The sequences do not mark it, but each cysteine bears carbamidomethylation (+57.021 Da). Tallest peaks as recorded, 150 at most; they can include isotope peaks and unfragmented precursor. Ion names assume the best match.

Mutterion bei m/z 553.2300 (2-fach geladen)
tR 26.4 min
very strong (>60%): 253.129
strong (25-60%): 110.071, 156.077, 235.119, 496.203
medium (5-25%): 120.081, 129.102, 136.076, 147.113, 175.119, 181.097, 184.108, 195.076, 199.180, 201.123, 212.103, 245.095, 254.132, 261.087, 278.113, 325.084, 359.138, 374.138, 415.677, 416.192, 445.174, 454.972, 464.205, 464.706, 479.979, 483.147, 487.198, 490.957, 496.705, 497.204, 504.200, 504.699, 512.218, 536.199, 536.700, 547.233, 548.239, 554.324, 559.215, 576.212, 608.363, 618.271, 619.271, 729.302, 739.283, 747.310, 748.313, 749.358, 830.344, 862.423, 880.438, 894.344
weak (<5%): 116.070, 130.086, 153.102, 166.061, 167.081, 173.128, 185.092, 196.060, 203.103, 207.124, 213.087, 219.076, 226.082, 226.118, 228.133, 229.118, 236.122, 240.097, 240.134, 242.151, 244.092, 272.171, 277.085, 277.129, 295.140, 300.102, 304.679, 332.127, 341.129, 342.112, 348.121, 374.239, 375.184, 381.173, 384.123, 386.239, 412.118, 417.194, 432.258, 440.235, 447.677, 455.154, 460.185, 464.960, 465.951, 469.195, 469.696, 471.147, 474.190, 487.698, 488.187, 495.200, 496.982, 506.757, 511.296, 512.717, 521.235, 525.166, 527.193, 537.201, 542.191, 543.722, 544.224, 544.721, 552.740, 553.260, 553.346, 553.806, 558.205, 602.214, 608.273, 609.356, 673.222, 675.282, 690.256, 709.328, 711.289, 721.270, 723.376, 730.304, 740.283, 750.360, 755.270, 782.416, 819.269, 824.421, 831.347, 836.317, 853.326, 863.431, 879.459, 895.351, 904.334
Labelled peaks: [(156.077, "y1 +H"), (253.129, "y2 +P"), (416.192, "y3 +Y"), (547.233, "y4 +M"), (618.271, "y5 +A"), (747.310, "y6 +E"), (894.344, "y7 +M[Oxidation]"), (447.677, "y7++"), (496.203, "y8++ +P"), (212.103, "b2 +NP"), (359.138, "b3 +M[Oxidation]"), (559.215, "b5 +EA"), (690.256, "b6 +M"), (853.326, "b7 +Y"), (235.119, "y2-H2O"), (729.302, "y6-H2O"), (830.344, "y7-CH4SO"), (415.677, "y7-CH4SO++"), (464.205, "y8-CH4SO++"), (487.198, "y8-H2O++"), (195.076, "b2-NH3"), (295.140, "b3-CH4SO"), (341.129, "b3-H2O"), (342.112, "b3-NH3"), (542.191, "b5-NH3"), (184.108, "a2"), (544.224, "precursor-H2O++"), (245.095, "internal PM[Oxidation]"), (277.085, "internal M[Oxidation]E"), (332.127, "internal EAM"), (348.121, "internal M[Oxidation]EA"), (374.138, "internal PM[Oxidation]E"), (445.174, "internal PM[Oxidation]EA"), (576.212, "internal PM[Oxidation]EAM"), (739.283, "internal PM[Oxidation]EAMY"), (110.071, "Imm-H"), (136.076, "Imm-Y"), (236.122, "y2-H2O M+1"), (254.132, "y2 M+1"), (417.194, "y3 M+1"), (464.706, "y8-CH4SO++ M+1"), (487.698, "y8-H2O++ M+1"), (496.705, "y8++ M+1"), (497.204, "y8++ M+2"), (544.721, "precursor-H2O++ M+1"), (548.239, "y4 M+1"), (619.271, "y5 M+1"), (730.304, "y6-H2O M+1"), (740.283, "internal PM[Oxidation]EAMY M+1"), (748.313, "y6 M+1"), (831.347, "y7-CH4SO M+1"), (895.351, "y7 M+1")]
Best hit: NPM[Oxidation]EAMYPH
Estimated confidence: 90%
Could also be: none found
Mods: oxidation on M3
Error: +7.8 ppm
Intensity explained: 59%
Neutral mass: 1104.445 Da
Stretches of unproven order: none

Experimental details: The sample under study is from Homo sapiens. Which fragmentation method? HCD.